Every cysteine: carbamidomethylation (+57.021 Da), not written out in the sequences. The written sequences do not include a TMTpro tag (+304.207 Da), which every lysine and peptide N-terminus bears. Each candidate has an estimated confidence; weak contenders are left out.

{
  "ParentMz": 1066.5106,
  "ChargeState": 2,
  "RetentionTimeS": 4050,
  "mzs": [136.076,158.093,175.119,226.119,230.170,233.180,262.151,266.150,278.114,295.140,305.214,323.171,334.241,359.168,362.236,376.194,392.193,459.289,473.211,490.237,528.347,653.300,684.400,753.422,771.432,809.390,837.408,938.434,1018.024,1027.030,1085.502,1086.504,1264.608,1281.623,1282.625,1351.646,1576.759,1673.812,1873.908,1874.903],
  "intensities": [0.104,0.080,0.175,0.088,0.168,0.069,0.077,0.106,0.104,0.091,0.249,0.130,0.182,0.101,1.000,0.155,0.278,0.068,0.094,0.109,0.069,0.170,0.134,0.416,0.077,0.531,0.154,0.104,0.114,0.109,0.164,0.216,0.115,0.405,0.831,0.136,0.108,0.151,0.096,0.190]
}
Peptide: GPPQS[Phospho]PVFEGVYNNSR (prob. 99%)
Formula: C85[13C]7H140N23[15N]2O31P; Share of listed intensity explained: 64%; Protein's organism: Mus musculus
Assigned peaks:
ion	m/z
immonium Y	136.076
y(1)-NH3	158.093
y(1)	175.119
int PQ	226.119
y(2)	262.151
int YN	278.114
whole tag	305.214
int PPQ	323.171
a(1)	334.241
y(3)-NH3	359.168
b(1)	362.236
y(3)	376.194
b(2)	459.289
y(4)-NH3	473.211
y(4)	490.237
a(3)	528.347
y(5)	653.300
b(4)	684.400
b(5)-H3PO4	753.422
y(7)	809.390
y(8)	938.434
y(9)	1085.502
y(9)+i	1086.504
y(11)	1281.623

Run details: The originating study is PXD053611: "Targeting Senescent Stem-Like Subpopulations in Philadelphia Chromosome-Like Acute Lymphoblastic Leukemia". Organism: Mus musculus. Sample details: run type: fraction series; material: leukemia cells from xenograft; health: CRLF2-rearranged Ph-like B-cell acute lymphoblastic leukemia; treatment: ruxolitinib in vivo; extract: TiO2 phosphopeptide enrichment; mixed channels: ruxolitinib 0, 3, 7, 28, 56 days in two xenograft models; fraction: 14. Protein digestion was performed with trypsin. MS/MS on Q Exactive HF, fragmentation by HCD.